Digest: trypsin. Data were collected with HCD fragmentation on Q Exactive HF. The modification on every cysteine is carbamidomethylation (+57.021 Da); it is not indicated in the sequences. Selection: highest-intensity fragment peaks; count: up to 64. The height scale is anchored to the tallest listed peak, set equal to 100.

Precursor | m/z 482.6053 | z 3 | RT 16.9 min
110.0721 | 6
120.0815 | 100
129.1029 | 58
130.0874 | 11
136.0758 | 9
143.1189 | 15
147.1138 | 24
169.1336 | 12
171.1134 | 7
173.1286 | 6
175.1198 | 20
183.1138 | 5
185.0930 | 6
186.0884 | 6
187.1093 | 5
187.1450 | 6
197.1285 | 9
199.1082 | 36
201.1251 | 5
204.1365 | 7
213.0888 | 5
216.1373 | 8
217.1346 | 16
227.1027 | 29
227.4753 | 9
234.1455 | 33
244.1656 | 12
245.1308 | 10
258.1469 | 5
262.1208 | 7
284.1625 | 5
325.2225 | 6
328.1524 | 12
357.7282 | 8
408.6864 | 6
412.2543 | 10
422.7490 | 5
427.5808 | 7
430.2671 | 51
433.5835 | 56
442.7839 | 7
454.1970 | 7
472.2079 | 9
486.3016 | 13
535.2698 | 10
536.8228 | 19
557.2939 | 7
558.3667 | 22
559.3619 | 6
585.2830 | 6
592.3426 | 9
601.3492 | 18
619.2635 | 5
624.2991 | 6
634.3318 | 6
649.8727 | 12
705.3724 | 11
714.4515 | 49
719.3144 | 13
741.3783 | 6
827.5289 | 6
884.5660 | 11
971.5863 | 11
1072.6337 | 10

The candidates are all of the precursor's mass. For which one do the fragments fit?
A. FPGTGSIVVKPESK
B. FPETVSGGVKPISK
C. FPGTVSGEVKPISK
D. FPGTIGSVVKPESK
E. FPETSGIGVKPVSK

E
b and y ions with a match: 5 for A, 9 for B, 5 for C, 5 for D and 18 for E.

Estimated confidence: near certain, 99%
Assignments:
- F immonium, 120.08
- y1-H2O, 129.10
- y13+++, 433.58
- y4, 430.27
- y7, 714.45
- int(PE-CO), 199.11
- y2, 234.15
- int(PE), 227.10
- y1, 147.11
- y5, 558.37
- y11++, 536.82
- y12++, 601.35
- a2, 217.13
- int(GI-CO), 143.12
- y10++, 486.30
- int(PV-CO), 169.13
- y13++, 649.87
- int(PET), 328.15
- y10, 971.59
- y1-NH3, 130.09
- y9, 884.57
- b2, 245.13
- y11, 1072.63
- y4-H2O, 412.25
- y12-H2O++, 592.34
- int(PV), 197.13
- int(PETSG), 472.21
- y7++, 357.73
- y2-H2O, 216.14
- y9++, 442.78
- b11++, 557.29
- int(GI), 171.11
- int(VKP), 325.22
- y8, 827.53
- b6, 619.26
- int(SGI), 258.15
- int(PVS), 284.16
- int(VS), 187.11